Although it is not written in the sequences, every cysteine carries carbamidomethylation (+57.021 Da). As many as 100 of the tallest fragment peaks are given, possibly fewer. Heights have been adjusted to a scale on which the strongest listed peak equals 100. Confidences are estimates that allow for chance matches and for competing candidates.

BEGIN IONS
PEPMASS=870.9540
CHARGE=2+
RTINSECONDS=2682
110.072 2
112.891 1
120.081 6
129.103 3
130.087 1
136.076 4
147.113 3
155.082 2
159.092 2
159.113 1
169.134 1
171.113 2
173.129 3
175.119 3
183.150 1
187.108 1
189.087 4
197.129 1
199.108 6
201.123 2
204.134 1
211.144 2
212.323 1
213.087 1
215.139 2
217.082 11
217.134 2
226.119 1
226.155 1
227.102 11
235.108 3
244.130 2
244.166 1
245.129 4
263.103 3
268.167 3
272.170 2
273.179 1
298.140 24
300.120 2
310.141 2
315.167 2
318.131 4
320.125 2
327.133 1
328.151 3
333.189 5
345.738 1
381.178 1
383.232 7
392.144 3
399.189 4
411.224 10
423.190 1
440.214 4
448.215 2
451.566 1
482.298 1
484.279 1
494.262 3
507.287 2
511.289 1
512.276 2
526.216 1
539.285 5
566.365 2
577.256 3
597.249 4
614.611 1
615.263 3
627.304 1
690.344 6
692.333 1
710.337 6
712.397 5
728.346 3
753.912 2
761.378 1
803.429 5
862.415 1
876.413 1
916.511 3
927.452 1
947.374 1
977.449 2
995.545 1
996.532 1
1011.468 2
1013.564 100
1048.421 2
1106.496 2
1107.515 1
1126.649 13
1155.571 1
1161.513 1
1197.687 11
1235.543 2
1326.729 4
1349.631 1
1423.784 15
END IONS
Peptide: SETPEALPILLEDASR
Reliability: high, 99%
PTMs: none; Elemental formula: C75H125N19O28; Precursor error: -0.4 ppm; Bond coverage: 13 of 15; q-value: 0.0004; Protein: Aspartate--tRNA ligase, cytoplasmic (DPS1, P04802); Location: 198-213; Protein's organism: Saccharomyces cerevisiae; Specificity: one end was not made by the enzyme; Residues whose order the peaks leave open: S1-E2, A14-S15
Explained peaks: 171.113 = internal TP-CO | 175.119 = y1 | 183.150 = internal LP-CO | 189.087 = a2 | 199.108 = internal TP | 211.144 = internal LP | 217.082 = b2 | 227.102 = internal PE | 298.140 = internal PEA | 300.120 = b3-H2O | 310.141 = internal ETP-H2O | 318.131 = b3 | 328.151 = internal ETP | 333.189 = y3 | 399.189 = internal TPEA | 411.224 = internal PEAL | 448.215 = y4 | 507.287 = y9++ | 526.216 = b5-H2O | 577.256 = y5 | 597.249 = b6-H2O | 615.263 = b6 | 690.344 = y6 | 710.337 = b7-H2O | 712.397 = y13++ | 728.346 = b7 | 753.912 = y14-H2O++ | 803.429 = y7 | 916.511 = y8 | 995.545 = y9-H2O | 996.532 = y9-NH3 | 1013.564 = y9 | 1126.649 = y10 | 1197.687 = y11 | 1326.729 = y12 | 1423.784 = y13

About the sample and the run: Sample source (organism): Saccharomyces cerevisiae. Recorded for this sample: material: affinity-purified protein complexes from cell lysate; medium: YPD rich medium; time: grown to OD600 1.0; extract: anti-FLAG or IgG bead affinity purification, on-bead trypsin digest. Protease: trypsin. Mass spectrometer: Q Exactive HF. Fragmentation method: HCD.